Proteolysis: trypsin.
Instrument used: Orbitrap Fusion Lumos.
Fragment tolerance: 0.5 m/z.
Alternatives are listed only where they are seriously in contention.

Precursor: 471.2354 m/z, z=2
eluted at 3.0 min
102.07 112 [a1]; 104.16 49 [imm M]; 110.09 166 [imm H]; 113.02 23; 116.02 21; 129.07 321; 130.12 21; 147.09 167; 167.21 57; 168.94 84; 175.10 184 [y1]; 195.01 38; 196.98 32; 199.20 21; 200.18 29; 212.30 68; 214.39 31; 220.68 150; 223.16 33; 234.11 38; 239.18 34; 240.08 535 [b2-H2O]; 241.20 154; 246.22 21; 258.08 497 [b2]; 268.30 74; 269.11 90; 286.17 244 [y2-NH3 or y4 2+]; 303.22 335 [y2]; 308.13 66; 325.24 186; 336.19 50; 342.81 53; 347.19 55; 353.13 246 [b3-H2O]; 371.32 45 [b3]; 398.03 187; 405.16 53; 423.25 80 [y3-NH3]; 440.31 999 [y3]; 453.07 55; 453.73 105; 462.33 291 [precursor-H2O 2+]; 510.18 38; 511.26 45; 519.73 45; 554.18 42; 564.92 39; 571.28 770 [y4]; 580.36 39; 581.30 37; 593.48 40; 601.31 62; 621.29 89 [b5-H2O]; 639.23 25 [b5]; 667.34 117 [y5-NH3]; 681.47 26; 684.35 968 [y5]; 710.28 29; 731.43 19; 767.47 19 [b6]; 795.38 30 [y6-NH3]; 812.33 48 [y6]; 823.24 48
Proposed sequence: EQLMHQR (99%)
Elemental formula: C38H64N14O12S | Explained intensity: 67% | Bond coverage: 6 of 6 | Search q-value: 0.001 | Neutral mass: 940.456 Da | Stretches of unproven order: none